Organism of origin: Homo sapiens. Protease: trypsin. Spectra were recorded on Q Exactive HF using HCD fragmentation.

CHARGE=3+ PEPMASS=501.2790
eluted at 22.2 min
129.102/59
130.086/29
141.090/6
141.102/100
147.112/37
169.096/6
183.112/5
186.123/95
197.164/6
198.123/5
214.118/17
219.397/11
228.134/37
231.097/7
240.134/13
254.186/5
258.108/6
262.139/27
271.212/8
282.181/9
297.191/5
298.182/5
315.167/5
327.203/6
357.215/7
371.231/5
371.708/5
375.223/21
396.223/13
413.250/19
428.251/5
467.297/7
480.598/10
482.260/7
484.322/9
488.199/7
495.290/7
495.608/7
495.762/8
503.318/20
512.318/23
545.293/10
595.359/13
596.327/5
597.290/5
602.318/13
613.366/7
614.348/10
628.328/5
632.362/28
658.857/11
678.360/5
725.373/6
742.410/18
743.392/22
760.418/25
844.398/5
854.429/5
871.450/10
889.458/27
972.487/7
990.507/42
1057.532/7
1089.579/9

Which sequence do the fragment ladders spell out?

The precursor has m/z 501.2790 and charge 3+, which gives a neutral mass of 1500.815 Da.

y fragments, read from the C-terminus, starting with one water and one proton (19.018):
y1 147.112: +128.094 = K
y2 262.139: +115.027 = D
y3 375.223: +113.084 = L/I
y4 503.318: +128.095 = K
y5 632.362: +129.044 = E
y6 760.418: +128.056 = Q
y7 889.458: +129.040 = E
y8 990.507: +101.049 = T
y9 1089.579: +99.072 = V
End of the y ladder to MH+: 412.24 = a gap, not read here

The b-ion series, read from the N-terminus, with a start of 1.007 (one proton):
b1 186.123: +185.116 = K with the terminal +57.02
b3 413.250: +227.127 = possibly A + R, or L/I + N, or Q + V (order not shown)
b4 512.318: +99.068 = V
b5 613.366: +101.048 = T
b6 742.410: +129.044 = E

Result: (cam)-K{227.127}VTEQEKLDK, incomplete where a mass is shown. Read L as L or I.

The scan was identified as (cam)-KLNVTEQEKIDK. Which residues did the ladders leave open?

LN accounts for the 227.127 gap (calc. 227.127).
The whole peptide comes to 1500.815 Da, against 1500.815 measured.

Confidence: 85%
Labelled peaks: y1-H2O 129.102, y1-NH3 130.086, b2-H2O^2 141.102, y1 147.112, b1 186.123, b3-H2O^2 198.123, internal NV 214.118, internal LN 228.134, internal TE 231.097, internal EQ 258.108, y2 262.139, a2 271.212, b2-NH3 282.181, b5-H2O^2 298.182, internal NVT 315.167, internal LNV 327.203, y3-H2O 357.215, internal EKI 371.231, b6^2 371.708, y3 375.223, b3-NH3 396.223, b3 413.250, internal LNVT 428.251, a4 484.322, internal TEQE 488.199, b4-NH3 495.290, prec-NH3^3 495.608, y8^2 495.762, y4 503.318, b4 512.318, y9^2 545.293, b5-H2O 595.359, y10^2 602.318, b5 613.366, y5-H2O 614.348, y5 632.362, y11^2 658.857, b11^2 678.360, b6 742.410, y6-NH3 743.392, y6 760.418, y7-H2O 871.450, y7 889.458, y8 990.507, y9 1089.579